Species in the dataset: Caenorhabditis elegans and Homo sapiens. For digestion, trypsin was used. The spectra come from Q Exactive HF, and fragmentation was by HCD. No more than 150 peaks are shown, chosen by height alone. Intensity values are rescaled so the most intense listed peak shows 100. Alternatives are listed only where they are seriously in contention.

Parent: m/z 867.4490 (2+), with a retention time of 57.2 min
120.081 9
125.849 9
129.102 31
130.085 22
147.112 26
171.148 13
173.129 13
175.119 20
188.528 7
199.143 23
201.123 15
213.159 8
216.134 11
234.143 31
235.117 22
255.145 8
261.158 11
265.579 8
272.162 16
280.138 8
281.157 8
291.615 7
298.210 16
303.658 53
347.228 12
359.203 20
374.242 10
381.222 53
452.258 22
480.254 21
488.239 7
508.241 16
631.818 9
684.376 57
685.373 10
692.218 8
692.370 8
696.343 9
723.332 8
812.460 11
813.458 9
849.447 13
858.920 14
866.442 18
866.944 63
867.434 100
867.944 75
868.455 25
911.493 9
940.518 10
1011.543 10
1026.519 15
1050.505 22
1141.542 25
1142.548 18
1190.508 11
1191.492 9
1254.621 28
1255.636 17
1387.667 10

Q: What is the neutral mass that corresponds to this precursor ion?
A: The expression (m/z − 1.00728) × 2 evaluates to 1732.883 Da.

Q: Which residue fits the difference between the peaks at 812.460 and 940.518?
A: The gap is 128.058, which matches glutamine (Q), residue mass 128.059.

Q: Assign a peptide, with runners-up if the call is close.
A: SRDLLVQQASQ(deam)C(cam)LSK (prob. 0.85); alternatively SRDLLVQQASQC(cam)LSK selected as M+1 (prob. 0.10)

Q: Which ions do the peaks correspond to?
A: 147.112 -> y1+, 234.143 -> y2+, 347.228 -> y3+, 723.332 -> y6+, 631.818 -> y11++, 812.460 -> b7+, 940.518 -> b8+, 1011.543 -> b9+, 1387.667 -> b12+, 129.102 -> y1-H2O+, 130.085 -> y1-NH3+, 216.134 -> y2-H2O+, 858.920 -> precursor-NH3++, 813.458 -> b7+ M+1

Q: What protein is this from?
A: Heterogeneous nuclear ribonucleoprotein U-like protein 2 (HNRNPUL2, Q1KMD3, Homo sapiens), residues 507 to 521.